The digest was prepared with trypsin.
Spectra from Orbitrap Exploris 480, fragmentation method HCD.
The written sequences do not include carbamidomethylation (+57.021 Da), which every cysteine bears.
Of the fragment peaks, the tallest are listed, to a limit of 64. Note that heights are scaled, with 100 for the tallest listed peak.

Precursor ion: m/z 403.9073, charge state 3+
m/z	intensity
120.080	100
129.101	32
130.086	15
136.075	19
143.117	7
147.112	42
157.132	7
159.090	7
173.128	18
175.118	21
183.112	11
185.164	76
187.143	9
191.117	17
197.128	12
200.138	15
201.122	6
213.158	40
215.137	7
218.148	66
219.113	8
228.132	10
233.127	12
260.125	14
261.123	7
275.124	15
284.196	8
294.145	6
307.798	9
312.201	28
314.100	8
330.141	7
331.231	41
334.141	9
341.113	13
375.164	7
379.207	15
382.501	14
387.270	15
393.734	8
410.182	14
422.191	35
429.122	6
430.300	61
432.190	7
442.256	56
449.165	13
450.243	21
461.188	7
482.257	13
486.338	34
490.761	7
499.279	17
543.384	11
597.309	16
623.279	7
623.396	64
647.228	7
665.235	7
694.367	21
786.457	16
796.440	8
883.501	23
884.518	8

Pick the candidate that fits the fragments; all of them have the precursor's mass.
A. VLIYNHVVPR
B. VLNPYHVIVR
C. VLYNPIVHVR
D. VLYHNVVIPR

B = VLNPYHVIVR.

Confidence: 99%
Fragment matches:
- y(1), 175.118
- y(3), 387.270
- y(4), 486.338
- y(5), 623.396
- y(5)^2, 312.201
- y(6), 786.457
- y(6)^2, 393.734
- y(7), 883.501
- y(7)^2, 442.256
- y(8)^2, 499.279
- b(2), 213.158
- y(8)-17^2, 490.761
- a(2), 185.164
- int NPY, 375.164
- immonium Y, 136.075